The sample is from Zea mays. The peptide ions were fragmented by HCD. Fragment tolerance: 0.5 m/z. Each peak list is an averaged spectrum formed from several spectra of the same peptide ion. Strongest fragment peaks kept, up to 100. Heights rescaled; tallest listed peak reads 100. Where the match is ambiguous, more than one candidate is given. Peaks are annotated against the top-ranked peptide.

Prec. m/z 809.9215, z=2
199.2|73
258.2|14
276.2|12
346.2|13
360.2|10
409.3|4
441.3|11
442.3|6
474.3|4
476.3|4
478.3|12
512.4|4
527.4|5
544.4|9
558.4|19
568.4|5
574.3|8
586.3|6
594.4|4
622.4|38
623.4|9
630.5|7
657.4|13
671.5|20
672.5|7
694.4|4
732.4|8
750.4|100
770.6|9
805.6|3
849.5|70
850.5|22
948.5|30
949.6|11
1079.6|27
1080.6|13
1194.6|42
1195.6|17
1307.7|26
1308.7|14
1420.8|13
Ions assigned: b2 = 199.2 | y2-H2O = 258.2 | y2 = 276.2 | y4 = 478.3 | a5 = 512.4 | y6 = 622.4 | y6+i = 623.4 | b6 = 671.5 | b6+i = 672.5 | y8-H2O = 732.4 | y8 = 750.4 | b7 = 770.6 | y9 = 849.5 | y9+i = 850.5 | y10 = 948.5 | y10+i = 949.6 | y11 = 1079.6 | y11+i = 1080.6 | y12 = 1194.6 | y12+i = 1195.6 | y13 = 1307.7 | y13+i = 1308.7 | y14 = 1420.8
Rank 1: VVILDMVVGAGSSDEK
Match confidence: 99%
Mods: none
Molecular formula: C69H119N17O25S
Theoretical neutral mass: 1617.8284 Da
Matched intensity: 82%
Bond coverage: 10 of 15
Order not fixed by the main ion series: G9-A10, G11-S12, S13-D14, E15-K16